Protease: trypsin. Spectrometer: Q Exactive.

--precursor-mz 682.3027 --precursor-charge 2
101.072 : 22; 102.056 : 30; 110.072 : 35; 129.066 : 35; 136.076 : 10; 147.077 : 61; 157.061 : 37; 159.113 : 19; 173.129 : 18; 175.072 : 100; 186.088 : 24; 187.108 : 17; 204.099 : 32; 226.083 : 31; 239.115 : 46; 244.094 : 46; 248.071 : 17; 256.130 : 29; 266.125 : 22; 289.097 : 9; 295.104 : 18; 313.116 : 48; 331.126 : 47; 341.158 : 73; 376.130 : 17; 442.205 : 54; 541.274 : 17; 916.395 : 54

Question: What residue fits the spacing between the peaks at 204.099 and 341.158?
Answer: Peak-to-peak difference 137.059; matches histidine (H), residue mass 137.059.

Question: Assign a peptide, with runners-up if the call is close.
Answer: SSSSVSC[Carbamidomethyl]QVTHQG
How sure: secure, 99%

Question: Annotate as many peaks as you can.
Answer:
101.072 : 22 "imm. Q"; 102.056 : 30 "none"; 110.072 : 35 "imm. H"; 129.066 : 35 "none"; 136.076 : 10 "none"; 147.077 : 61 "a_2"; 157.061 : 37 "b_2-H2O"; 159.113 : 19 "internal SV-CO"; 173.129 : 18 "none"; 175.072 : 100 "b_2"; 186.088 : 24 "y_2-H2O"; 187.108 : 17 "internal SV"; 204.099 : 32 "y_2"; 226.083 : 31 "none"; 239.115 : 46 "internal TH"; 244.094 : 46 "b_3-H2O"; 248.071 : 17 "internal SC[Carbamidomethyl]"; 256.130 : 29 "none"; 266.125 : 22 "internal HQ"; 289.097 : 9 "internal C[Carbamidomethyl]Q"; 295.104 : 18 "none"; 313.116 : 48 "none"; 331.126 : 47 "b_4-H2O"; 341.158 : 73 "y_3"; 376.130 : 17 "internal SC[Carbamidomethyl]Q"; 442.205 : 54 "y_4"; 541.274 : 17 "y_5"; 916.395 : 54 "y_8"

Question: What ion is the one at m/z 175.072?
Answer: m/z 175.072 is identified as b_2, representing the first 2 residues (SS), charge 1+.

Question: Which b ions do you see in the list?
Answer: b2.